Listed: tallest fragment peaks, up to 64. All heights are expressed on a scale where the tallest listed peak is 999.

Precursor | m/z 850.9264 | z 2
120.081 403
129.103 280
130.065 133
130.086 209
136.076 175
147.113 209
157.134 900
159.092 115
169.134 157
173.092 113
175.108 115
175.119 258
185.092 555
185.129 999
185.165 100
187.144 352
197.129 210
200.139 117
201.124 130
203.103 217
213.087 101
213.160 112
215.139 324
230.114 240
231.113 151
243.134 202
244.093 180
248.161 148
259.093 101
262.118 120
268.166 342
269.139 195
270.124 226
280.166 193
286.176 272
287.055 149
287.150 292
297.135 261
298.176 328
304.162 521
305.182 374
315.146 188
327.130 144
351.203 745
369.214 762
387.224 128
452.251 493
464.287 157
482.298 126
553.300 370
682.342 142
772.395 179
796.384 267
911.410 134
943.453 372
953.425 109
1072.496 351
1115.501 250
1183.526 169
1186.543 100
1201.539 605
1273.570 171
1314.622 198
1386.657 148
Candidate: ALTTIEEFNETFGTK (very strong)
Modified residues: none
Elemental formula: C76H117N17O27
Mass error: +4.6 ppm
Share of listed intensity explained: 62%
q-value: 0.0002
Species: Vibrio anguillarum
Observed mass: 1699.838 Da
Assignments:
- y(1), 147.113
- y(2), 248.161
- y(3), 305.182
- y(4), 452.251
- y(5), 553.300
- y(6), 682.342
- y(7), 796.384
- y(8), 943.453
- y(9), 1072.496
- y(10), 1201.539
- y(11), 1314.622
- b(2), 185.129
- b(3), 286.176
- b(4), 387.224
- y(1)-H2O, 129.103
- y(1)-NH3, 130.086
- y(10)-H2O, 1183.526
- b(3)-H2O, 268.166
- b(4)-H2O, 369.214
- b(5)-H2O, 482.298
- a(2), 157.134
- internal-TT-CO, 175.108
- internal-TT-H2O, 185.092
- internal-LT-CO, 187.144
- internal-LT-H2O, 197.129
- internal-TT, 203.103
- internal-LT, 215.139
- internal-IE, 243.134
- internal-NE, 244.093
- internal-EE, 259.093
- internal-FN, 262.118
- F immonium, 120.081

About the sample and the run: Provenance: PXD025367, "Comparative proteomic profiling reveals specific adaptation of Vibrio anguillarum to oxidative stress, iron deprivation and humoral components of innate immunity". Species: Vibrio anguillarum. Peptides were generated by digestion with trypsin. Fragmentation: HCD; instrument: Q Exactive.